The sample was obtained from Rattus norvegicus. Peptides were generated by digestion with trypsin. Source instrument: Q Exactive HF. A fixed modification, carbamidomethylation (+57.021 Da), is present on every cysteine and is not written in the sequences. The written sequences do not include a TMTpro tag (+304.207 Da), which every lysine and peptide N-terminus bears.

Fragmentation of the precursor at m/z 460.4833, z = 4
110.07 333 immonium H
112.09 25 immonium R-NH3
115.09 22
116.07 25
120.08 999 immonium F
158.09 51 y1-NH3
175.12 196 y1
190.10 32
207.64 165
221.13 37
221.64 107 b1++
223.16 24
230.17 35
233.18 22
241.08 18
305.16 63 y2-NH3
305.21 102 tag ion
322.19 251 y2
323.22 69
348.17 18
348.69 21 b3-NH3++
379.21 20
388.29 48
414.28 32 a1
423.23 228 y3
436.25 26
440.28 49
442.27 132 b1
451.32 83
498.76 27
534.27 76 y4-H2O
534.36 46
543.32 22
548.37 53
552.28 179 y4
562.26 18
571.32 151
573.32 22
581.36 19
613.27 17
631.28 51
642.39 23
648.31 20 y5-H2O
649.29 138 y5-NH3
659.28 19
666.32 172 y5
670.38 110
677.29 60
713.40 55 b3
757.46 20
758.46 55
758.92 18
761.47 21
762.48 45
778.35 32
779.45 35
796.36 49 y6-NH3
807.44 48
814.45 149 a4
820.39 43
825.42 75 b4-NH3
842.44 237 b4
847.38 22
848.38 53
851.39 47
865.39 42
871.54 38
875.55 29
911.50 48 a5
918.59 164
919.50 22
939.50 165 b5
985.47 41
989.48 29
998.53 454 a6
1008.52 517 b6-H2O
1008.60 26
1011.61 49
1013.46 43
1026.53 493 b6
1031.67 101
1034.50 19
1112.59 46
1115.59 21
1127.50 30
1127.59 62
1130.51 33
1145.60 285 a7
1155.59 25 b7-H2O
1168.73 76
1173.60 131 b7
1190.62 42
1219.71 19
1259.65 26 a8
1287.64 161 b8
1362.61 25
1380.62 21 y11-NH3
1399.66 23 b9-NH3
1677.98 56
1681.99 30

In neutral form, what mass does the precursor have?
1837.904 Da, from (m/z − 1.00728) × 4.

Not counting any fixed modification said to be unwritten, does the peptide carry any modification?
No modifications to list.

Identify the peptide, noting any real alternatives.
HDREPSFNETFR 0.99

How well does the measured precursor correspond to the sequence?
The theoretical m/z is 460.4831, which gives an error of +0.5 ppm.

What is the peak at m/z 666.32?
At m/z 666.32: y5, corresponding to the last 5 residues (NETFR), charge 1+.

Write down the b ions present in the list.
b1, b3, b4, b5, b6, b7 and b8.